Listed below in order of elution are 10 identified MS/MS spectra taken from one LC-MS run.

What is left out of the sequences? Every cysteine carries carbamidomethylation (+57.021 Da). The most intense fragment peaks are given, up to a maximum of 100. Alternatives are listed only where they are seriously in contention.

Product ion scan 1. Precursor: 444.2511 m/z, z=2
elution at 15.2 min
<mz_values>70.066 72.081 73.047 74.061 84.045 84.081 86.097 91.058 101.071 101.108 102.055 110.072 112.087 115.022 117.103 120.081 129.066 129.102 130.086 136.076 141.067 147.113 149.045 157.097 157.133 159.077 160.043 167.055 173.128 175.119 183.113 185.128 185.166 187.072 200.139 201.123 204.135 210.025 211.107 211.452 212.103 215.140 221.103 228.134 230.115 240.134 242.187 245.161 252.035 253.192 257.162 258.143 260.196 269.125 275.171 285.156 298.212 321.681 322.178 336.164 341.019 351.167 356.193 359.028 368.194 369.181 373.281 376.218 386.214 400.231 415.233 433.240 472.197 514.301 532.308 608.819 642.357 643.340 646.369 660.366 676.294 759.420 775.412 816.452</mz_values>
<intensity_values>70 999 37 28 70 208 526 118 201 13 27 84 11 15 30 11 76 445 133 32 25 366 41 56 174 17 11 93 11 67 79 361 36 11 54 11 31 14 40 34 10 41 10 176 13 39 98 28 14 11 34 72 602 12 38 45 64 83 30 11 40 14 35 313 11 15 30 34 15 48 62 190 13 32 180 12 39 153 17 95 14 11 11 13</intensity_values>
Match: AGVQVGTQK, probability 99%
Precursor mass error: +0.5 ppm
Matched intensity: 54%
Fragment ions:
* 147.113 = y1
* 275.171 = y2
* 376.218 = y3
* 433.240 = y4
* 532.308 = y5
* 660.366 = y6
* 816.452 = y8
* 129.066 = b2
* 228.134 = b3
* 356.193 = b4
* 129.102 = y1-18
* 130.086 = y1-17
* 257.162 = y2-18
* 258.143 = y2-17
* 415.233 = y4-18
* 514.301 = y5-18
* 642.357 = y6-18
* 643.340 = y6-17
* 321.681 = y6-18^2
* 322.178 = y6-17^2
* 101.071 = a2
* 200.139 = a3
* 141.067 = internal-GT-18
* 157.097 = internal-GV
* 159.077 = internal-GT
* 212.103 = internal-TQ-18
* 230.115 = internal-TQ
* 285.156 = internal-GVQ
* 72.081 = imm(V)
* 74.061 = imm(T)
* 84.045 = imm(Q-17)
* 84.081 = imm(K-17)
* 101.108 = imm(K)

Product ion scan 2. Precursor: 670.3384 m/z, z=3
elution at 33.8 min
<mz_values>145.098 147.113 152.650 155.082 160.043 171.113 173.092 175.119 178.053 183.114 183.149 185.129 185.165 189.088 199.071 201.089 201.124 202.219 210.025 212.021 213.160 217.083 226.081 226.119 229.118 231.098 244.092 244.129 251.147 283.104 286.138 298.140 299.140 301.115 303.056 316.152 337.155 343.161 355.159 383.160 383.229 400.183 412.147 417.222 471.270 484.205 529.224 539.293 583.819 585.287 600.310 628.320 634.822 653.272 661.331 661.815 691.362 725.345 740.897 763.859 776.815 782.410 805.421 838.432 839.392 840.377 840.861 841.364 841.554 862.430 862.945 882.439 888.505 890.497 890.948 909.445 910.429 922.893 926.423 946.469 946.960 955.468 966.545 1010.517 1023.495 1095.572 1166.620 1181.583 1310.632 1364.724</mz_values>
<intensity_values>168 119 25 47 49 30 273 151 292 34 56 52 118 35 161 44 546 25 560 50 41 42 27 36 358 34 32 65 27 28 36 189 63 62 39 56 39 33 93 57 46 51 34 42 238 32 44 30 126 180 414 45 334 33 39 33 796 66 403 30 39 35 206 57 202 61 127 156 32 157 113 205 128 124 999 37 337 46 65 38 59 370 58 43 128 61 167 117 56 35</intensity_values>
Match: VEGNEVLVTRPNDDPQAR, probability 99%
Precursor mass error: -2.0 ppm
Matched intensity: 49%
Fragment ions:
* 175.119 = y1
* 471.270 = y4
* 585.287 = y10^2
* 634.822 = y11^2
* 691.362 = y12^2
* 740.897 = y13^2
* 805.421 = y14^2
* 862.430 = y15^2
* 890.948 = y16^2
* 955.468 = y17^2
* 229.118 = b2
* 286.138 = b3
* 400.183 = b4
* 529.224 = b5
* 882.439 = b16^2
* 946.469 = y17-18^2
* 946.960 = y17-17^2
* 383.160 = b4-17
* 909.445 = b17-17^2
* 201.124 = a2
* 185.165 = internal-VL-28
* 213.160 = internal-VL
* 226.081 = internal-NE-18
* 226.119 = internal-PQ
* 244.092 = internal-NE
* 283.104 = internal-EGN-18
* 301.115 = internal-EGN
* 343.161 = internal-NEV

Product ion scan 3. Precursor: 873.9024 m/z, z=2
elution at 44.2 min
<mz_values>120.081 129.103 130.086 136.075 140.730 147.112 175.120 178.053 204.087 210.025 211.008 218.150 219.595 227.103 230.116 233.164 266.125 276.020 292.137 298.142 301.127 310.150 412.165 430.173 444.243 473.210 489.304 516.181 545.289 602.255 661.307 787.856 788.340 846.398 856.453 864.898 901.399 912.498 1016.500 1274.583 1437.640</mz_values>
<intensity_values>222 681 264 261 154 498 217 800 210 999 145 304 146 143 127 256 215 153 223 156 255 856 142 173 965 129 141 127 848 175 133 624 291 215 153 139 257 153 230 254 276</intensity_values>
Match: ATHYEEGIWDTPEAK, probability 99%
Precursor mass error: +0.3 ppm
Matched intensity: 61%
Fragment ions:
* 147.112 = y1
* 218.150 = y2
* 444.243 = y4
* 545.289 = y5
* 846.398 = y7
* 1016.500 = y9
* 1274.583 = y11
* 1437.640 = y12
* 787.856 = y13^2
* 310.150 = b3
* 473.210 = b4
* 602.255 = b5
* 901.399 = b8
* 129.103 = y1-18
* 130.086 = y1-17
* 292.137 = b3-18
* 864.898 = prec-18^2
* 227.103 = internal-PE
* 301.127 = internal-HY
* 430.173 = internal-HYE
* 136.075 = imm(Y)

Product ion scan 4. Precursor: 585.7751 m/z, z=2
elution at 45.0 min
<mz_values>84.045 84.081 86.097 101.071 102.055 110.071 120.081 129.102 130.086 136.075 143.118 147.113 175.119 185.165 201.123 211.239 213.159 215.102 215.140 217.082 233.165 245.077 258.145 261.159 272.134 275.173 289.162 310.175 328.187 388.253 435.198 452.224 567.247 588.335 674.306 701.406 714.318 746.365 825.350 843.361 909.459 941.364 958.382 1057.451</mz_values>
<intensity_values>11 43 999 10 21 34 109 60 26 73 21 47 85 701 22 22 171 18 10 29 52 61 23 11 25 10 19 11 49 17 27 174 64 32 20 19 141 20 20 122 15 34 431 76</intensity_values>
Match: IVDEFDYNR, probability 99%
Precursor mass error: +0.3 ppm
Matched intensity: 87%
Fragment ions:
* 175.119 = y1
* 289.162 = y2
* 452.224 = y3
* 567.247 = y4
* 714.318 = y5
* 843.361 = y6
* 958.382 = y7
* 1057.451 = y8
* 213.159 = b2
* 328.187 = b3
* 272.134 = y2-17
* 435.198 = y3-17
* 825.350 = y6-18
* 941.364 = y7-17
* 310.175 = b3-18
* 185.165 = a2
* 215.102 = internal-VD
* 217.082 = internal-DE-28
* 245.077 = internal-DE
* 84.045 = imm(E-18)
* 86.097 = imm(L/I)
* 102.055 = imm(E)
* 120.081 = imm(F)
* 136.075 = imm(Y)

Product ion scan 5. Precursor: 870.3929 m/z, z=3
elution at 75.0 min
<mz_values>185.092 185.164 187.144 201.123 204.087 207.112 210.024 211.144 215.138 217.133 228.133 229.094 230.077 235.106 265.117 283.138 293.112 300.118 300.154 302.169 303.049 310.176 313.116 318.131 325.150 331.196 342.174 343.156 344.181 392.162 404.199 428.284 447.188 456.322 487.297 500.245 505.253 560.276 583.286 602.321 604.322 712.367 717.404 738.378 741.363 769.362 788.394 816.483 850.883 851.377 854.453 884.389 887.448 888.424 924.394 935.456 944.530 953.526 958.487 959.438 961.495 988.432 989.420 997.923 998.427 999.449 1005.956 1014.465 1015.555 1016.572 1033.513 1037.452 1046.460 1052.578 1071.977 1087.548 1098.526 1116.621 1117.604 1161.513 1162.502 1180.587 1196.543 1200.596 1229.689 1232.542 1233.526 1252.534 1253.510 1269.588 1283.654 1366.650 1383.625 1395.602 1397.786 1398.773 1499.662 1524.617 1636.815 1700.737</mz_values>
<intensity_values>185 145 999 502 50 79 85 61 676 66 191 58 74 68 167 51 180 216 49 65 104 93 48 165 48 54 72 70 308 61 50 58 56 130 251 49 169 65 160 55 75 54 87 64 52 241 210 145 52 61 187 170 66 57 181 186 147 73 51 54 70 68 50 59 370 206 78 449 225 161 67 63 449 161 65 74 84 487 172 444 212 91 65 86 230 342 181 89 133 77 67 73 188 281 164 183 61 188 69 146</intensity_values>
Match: SITTDPFM(+15.99)TTDNGNYFWDRPSK, probability 99%
Precursor mass error: +1.1 ppm
Matched intensity: 19%
Fragment ions:
* 331.196 = y3
* 487.297 = y4
* 602.321 = y5
* 788.394 = y6
* 935.456 = y7
* 1098.526 = y8
* 1269.588 = y10
* 1383.625 = y11
* 1700.737 = y14
* 850.883 = y14^2
* 924.394 = y15^2
* 997.923 = y16^2
* 1046.460 = y17^2
* 201.123 = b2
* 302.169 = b3
* 989.420 = y16-17^2
* 1037.452 = y17-18^2
* 1252.534 = y21-18^2
* 851.377 = y14^2 M+1

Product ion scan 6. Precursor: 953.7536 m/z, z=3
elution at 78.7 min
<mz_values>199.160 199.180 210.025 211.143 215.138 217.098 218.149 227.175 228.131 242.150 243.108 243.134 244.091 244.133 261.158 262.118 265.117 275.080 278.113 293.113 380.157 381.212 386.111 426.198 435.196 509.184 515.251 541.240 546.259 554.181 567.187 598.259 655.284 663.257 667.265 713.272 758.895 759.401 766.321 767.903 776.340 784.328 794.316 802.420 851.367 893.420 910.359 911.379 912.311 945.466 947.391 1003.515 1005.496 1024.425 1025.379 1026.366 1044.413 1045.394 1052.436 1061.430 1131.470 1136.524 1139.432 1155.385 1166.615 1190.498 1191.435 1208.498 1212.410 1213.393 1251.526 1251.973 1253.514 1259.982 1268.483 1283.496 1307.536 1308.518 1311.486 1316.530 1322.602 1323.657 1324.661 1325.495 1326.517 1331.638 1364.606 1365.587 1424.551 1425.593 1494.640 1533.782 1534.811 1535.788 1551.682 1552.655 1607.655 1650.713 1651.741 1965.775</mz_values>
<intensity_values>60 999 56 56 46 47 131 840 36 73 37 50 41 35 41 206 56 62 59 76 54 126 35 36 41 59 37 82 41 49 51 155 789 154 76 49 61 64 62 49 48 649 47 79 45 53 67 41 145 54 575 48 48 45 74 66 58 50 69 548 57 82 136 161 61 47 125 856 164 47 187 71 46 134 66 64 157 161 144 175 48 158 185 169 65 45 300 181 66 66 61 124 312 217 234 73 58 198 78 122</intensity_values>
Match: LLIGDDEHGWDDEGVFNYEGGCYAK, probability 90%
Precursor mass error: +9.1 ppm
Matched intensity: 54%
Fragment ions:
* 218.149 = y2
* 381.212 = y3
* 541.240 = y4
* 598.259 = y5
* 655.284 = y6
* 784.328 = y7
* 947.391 = y8
* 1061.430 = y9
* 1208.498 = y10
* 1364.606 = y12
* 1052.436 = y18^2
* 227.175 = b2
* 893.420 = b8
* 1136.524 = b10
* 1552.655 = b14
* 1651.741 = b15
* 1131.470 = b20^2
* 766.321 = y7-18
* 1044.413 = y9-17
* 1190.498 = y10-18
* 1251.973 = y22-17^2
* 1308.518 = y23-17^2
* 199.180 = a2
* 244.091 = internal-EGG
* 262.118 = internal-FN
* 265.117 = internal-YE-28
* 275.080 = internal-GGC
* 278.113 = internal-NY
* 293.113 = internal-YE

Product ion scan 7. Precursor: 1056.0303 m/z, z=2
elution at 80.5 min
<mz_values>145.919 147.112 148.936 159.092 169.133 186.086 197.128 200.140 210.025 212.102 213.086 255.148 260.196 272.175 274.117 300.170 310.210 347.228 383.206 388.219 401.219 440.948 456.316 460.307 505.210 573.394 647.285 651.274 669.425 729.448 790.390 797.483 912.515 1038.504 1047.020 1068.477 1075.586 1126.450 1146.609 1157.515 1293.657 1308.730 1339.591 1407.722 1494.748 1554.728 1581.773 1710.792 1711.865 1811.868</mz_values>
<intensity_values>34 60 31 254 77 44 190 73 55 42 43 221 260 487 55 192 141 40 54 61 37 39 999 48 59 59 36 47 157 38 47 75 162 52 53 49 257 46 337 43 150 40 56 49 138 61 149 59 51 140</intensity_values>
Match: WLTESSNFAYDQGGVPVLK, probability 99%
Precursor mass error: +4.2 ppm
Matched intensity: 72%
Fragment ions:
* 147.112 = y1
* 260.196 = y2
* 456.316 = y4
* 669.425 = y7
* 797.483 = y8
* 912.515 = y9
* 1075.586 = y10
* 1146.609 = y11
* 1407.722 = y13
* 1494.748 = y14
* 1581.773 = y15
* 1811.868 = y17
* 300.170 = b2
* 401.219 = b3
* 383.206 = b3-18
* 272.175 = a2
* 1047.020 = prec-18^2
* 169.133 = internal-VP-28
* 186.086 = internal-QG
* 197.128 = internal-VP
* 310.210 = internal-PVL
* 159.092 = imm(W)

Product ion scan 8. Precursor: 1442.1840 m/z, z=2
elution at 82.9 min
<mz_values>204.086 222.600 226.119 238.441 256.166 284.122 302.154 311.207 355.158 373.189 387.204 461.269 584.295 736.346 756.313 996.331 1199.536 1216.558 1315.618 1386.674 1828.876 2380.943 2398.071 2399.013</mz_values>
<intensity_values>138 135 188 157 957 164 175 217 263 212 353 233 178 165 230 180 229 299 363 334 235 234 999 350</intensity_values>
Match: AIAMVPQESQADQQAVFDYCVANISK, probability 90%
Precursor mass error: -1.5 ppm
Matched intensity: 66%
Fragment ions:
* 461.269 = y4
* 1216.558 = y10
* 1315.618 = y11
* 1386.674 = y12
* 1828.876 = y16
* 2398.071 = y21
* 1199.536 = y21^2
* 256.166 = b3
* 387.204 = b4
* 226.119 = internal-PQ
* 302.154 = internal-AMV
* 355.158 = internal-PQE

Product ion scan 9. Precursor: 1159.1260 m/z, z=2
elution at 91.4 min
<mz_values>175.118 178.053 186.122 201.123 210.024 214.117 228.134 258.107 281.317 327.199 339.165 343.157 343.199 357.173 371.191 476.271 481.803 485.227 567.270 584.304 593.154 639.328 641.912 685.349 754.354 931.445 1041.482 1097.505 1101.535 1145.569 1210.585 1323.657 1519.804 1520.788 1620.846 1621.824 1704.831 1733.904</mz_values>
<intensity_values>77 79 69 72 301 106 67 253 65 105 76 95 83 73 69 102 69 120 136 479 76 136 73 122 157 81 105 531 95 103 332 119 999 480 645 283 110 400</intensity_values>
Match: AADLNVITPVLIGNTADYSEIK, probability 90%
Precursor mass error: +7.0 ppm
Matched intensity: 67%
Fragment ions:
* 476.271 = y4
* 639.328 = y5
* 754.354 = y6
* 1097.505 = y10
* 1210.585 = y11
* 1323.657 = y12
* 1519.804 = y14
* 1620.846 = y15
* 1733.904 = y16
* 258.107 = b3
* 371.191 = b4
* 485.227 = b5
* 584.304 = b6
* 567.270 = b6-17
* 186.122 = internal-NV-28
* 214.117 = internal-NV
* 228.134 = internal-LN
* 327.199 = internal-LNV
* 343.157 = internal-DLN

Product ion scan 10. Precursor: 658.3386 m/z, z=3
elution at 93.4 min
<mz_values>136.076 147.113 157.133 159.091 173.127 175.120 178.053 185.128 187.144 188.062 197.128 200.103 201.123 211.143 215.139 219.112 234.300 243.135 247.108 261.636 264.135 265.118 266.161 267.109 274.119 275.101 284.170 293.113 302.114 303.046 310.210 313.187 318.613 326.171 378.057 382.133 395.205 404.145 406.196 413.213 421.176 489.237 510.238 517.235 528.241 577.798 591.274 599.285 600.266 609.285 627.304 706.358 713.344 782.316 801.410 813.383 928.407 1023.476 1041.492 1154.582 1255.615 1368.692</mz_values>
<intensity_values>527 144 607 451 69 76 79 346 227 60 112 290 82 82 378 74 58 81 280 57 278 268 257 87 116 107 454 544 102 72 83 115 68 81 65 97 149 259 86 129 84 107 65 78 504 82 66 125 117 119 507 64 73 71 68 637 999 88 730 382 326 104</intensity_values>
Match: LAQYELTLLDWVDEHK, probability 99%
Precursor mass error: -0.1 ppm
Matched intensity: 79%
Fragment ions:
* 147.113 = y1
* 284.170 = y2
* 413.213 = y3
* 528.241 = y4
* 627.304 = y5
* 813.383 = y6
* 928.407 = y7
* 1041.492 = y8
* 1154.582 = y9
* 577.798 = y9^2
* 1255.615 = y10
* 1368.692 = y11
* 185.128 = b2
* 313.187 = b3
* 266.161 = y2-18
* 395.205 = y3-18
* 510.238 = y4-18
* 1023.476 = y8-18
* 801.410 = b7-18
* 157.133 = a2
* 187.144 = internal-LT-28
* 197.128 = internal-LT-18
* 200.103 = internal-AQ
* 215.139 = internal-LT
* 243.135 = internal-EL
* 265.118 = internal-YE-28
* 267.109 = internal-EH
* 274.119 = internal-DW-28
* 275.101 = internal-YE-18
* 293.113 = internal-YE
* 302.114 = internal-DW
* 382.133 = internal-DEH
* 406.196 = internal-YEL
* 136.076 = imm(Y)
* 159.091 = imm(W)

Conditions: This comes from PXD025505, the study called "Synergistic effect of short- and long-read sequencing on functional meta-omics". Cleavage enzyme: trypsin. Instrument for these spectra: Q Exactive HF.